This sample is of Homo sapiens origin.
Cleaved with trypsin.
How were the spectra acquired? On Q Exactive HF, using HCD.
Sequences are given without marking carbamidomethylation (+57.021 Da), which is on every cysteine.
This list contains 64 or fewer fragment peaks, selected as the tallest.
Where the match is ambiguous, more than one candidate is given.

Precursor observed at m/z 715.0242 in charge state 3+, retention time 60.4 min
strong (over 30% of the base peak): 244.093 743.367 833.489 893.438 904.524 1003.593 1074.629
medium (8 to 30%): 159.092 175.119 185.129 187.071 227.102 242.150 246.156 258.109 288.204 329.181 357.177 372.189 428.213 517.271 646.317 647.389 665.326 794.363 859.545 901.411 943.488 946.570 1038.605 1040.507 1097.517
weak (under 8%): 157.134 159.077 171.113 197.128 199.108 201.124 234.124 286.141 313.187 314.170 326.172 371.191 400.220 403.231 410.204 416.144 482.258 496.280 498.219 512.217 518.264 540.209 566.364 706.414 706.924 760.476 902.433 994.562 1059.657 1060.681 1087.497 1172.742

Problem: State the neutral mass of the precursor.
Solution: The m/z less the proton mass (1.00728), all multiplied by 3, is 2142.051 Da.

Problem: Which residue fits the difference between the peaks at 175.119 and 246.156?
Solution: The step is 71.037; alanine (A) has residue mass 71.037 and matches it.

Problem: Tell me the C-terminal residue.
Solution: Arginine, written R.

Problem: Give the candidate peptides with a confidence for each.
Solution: LAEVTEEEWLSIPEVGDAR, probability 99%

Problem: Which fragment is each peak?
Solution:
157.134,a2
159.092,Imm-W
175.119,y1
185.129,b2
244.093,internal-GDA
246.156,y2
286.141,internal-EVG
314.170,b3
326.172,internal-PEV
372.189,y7++
496.280,b5-H2O
498.219,internal-PEVGD
517.271,y5
646.317,y6
743.367,y7
901.411,b8
943.488,y9
1087.497,b9

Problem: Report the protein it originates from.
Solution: Pre-mRNA-processing factor 6 (PRPF6, O94906), residues 149 to 167.